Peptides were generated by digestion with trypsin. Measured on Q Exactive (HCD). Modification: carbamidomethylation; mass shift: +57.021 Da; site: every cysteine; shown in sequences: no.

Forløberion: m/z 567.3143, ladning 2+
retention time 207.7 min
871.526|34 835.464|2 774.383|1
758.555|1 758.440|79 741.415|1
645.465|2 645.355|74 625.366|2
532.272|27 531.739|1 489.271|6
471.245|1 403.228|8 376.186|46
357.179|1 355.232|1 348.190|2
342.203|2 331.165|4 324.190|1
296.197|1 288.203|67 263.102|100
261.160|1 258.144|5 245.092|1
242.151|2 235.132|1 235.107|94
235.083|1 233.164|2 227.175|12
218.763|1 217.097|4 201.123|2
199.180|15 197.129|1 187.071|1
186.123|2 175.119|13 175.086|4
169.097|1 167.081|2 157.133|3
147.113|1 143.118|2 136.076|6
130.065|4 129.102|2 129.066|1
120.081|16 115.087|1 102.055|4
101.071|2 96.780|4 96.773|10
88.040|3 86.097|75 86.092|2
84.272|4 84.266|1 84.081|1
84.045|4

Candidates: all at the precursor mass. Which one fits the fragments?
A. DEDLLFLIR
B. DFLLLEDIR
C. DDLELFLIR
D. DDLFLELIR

B, i.e. DFLLLEDIR. Match counts for b and y ions: 2 for A, 10 for B, 2 for C and 2 for D.

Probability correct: 99%
What each peak is:
175.12	y1
288.20	y2
403.23	y3
532.27	y4
645.36	y5
758.44	y6
871.53	y7
263.10	b2
376.19	b3
489.27	b4
741.42	y6-NH3
245.09	b2-H2O
88.04	a1
235.11	a2
348.19	a3
199.18	int LL-CO
227.18	int LL
233.16	int FL-CO
261.16	int FL
471.25	int LLED
84.05	imm E-H2O
86.10	imm L/I
102.06	imm E
120.08	imm F